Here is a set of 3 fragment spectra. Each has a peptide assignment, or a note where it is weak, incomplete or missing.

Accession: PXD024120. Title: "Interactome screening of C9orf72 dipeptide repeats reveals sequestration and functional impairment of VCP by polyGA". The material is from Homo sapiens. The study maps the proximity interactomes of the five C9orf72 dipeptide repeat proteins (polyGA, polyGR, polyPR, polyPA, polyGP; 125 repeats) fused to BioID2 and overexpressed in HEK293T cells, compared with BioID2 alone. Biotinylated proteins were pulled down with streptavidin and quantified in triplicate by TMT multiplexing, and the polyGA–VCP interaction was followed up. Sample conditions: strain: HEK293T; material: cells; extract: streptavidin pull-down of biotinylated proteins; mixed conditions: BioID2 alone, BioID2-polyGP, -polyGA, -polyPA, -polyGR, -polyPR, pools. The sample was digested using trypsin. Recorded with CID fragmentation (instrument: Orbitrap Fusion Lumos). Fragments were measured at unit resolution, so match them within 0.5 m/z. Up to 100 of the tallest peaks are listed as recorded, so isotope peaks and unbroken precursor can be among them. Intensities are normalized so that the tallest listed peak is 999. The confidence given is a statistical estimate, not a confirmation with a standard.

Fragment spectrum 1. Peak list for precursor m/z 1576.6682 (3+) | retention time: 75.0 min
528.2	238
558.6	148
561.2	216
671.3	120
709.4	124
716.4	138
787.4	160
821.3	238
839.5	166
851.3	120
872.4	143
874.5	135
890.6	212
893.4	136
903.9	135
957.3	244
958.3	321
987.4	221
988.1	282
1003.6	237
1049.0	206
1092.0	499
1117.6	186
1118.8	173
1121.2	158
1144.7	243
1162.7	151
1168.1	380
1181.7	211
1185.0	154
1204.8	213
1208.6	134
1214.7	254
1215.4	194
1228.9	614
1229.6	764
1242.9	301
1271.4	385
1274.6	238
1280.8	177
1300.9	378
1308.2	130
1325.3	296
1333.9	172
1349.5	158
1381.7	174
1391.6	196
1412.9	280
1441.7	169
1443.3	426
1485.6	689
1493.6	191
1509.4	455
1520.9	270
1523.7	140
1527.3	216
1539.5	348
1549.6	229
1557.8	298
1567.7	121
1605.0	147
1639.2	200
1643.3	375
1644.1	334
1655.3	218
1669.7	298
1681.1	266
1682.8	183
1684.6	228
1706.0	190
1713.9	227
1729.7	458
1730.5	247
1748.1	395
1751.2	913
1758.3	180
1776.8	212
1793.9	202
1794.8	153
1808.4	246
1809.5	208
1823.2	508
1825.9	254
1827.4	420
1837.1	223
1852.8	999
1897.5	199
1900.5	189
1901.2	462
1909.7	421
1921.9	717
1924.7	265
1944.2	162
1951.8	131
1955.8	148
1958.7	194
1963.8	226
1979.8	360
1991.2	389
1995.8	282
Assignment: [TMT6plex]-DLHDDDEDEEMLETADGESMN[Deamidated]TEESNQGSTPSDQQQNK[TMT6plex]
Estimated confidence: 0.10
Next best: [TMT6plex]-DLHDDDEDEEMLETADGESMNTEESNQGSTPSDQQQNK[TMT6plex] picked at isotope +1 (confidence 0.10); [TMT6plex]-DLHDDDEDEEMLETADGESMNTEESN[Deamidated]QGSTPSDQQQNK[TMT6plex] (confidence 0.05)
Either deamidation, or the instrument picked a heavier isotope.
Fragment matches (first sequence): y5 at 874.5, y9 at 1274.6, y14 at 1748.1, y16++ at 1003.6, b11++ at 787.4, b28++ at 1684.6

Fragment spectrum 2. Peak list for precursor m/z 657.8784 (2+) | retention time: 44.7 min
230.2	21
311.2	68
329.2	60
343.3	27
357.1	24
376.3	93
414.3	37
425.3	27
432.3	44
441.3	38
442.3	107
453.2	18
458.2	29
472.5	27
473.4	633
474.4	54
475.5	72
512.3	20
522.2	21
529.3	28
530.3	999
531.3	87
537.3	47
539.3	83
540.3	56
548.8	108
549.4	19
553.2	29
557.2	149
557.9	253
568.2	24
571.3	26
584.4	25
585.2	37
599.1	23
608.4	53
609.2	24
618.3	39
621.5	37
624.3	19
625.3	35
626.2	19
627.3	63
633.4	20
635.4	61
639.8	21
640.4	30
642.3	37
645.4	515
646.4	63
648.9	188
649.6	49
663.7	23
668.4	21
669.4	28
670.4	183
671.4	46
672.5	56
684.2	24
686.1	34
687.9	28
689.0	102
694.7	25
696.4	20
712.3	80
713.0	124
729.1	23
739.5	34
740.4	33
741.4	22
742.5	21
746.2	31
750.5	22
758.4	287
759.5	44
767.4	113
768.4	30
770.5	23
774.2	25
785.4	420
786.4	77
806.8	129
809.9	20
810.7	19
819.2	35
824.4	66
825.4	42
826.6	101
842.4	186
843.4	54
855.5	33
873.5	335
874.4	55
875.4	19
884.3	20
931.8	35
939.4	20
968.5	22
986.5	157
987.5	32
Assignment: VTQLDLDGPK[TMT6plex]
Estimated confidence: 0.99
Fragment matches: y1 at 376.3, y2 at 473.4, y3 at 530.3, y4 at 645.4, y5 at 758.4, y6 at 873.5, y7 at 986.5, y8++ at 557.9, b3 at 329.2, b4 at 442.3, b5 at 557.2, b6 at 670.4, b7 at 785.4, b8 at 842.4, b9 at 939.4, y3-H2O at 512.3, y4-H2O at 627.3, y6-H2O at 855.5, y8-H2O++ at 548.8, b3-H2O at 311.2, b5-H2O at 539.3, b7-H2O at 767.4, b8-H2O at 824.4, a4 at 414.3, p-H2O++ at 648.9, y2 iso1 at 474.4, y3 iso1 at 531.3, y4 iso1 at 646.4, b6 iso1 at 671.4, y5 iso1 at 759.5, b7 iso1 at 786.4, b8 iso1 at 843.4, y6 iso1 at 874.4, y7 iso1 at 987.5

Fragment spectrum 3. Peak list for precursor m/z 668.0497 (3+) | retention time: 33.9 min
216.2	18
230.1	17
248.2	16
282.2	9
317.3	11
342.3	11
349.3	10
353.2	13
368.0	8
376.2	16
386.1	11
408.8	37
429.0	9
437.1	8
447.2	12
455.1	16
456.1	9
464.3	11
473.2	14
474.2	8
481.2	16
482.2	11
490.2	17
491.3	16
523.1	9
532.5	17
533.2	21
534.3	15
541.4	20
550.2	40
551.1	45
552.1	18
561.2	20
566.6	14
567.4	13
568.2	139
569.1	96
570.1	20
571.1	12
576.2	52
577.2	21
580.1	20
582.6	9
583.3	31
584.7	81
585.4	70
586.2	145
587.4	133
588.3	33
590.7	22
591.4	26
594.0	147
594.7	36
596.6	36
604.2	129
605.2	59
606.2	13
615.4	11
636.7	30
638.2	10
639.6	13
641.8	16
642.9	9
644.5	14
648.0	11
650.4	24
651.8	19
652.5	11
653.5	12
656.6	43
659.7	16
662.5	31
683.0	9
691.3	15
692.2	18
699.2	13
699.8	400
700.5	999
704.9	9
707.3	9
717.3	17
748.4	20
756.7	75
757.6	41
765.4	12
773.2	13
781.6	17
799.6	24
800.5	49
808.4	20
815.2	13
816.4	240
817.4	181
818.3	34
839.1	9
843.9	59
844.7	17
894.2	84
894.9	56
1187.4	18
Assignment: SQTSSIPQK[TMT6plex]PQTNK[TMT6plex]
Estimated confidence: 0.99
Fragment matches: y3 at 591.4, y5 at 816.4, y5++ at 408.8, y8++ at 699.8, y12++ at 894.2, y12+++ at 596.6, b6 at 604.2, b9++ at 594.0, b6-H2O at 586.2, b9-H2O++ at 584.7, b6 iso1 at 605.2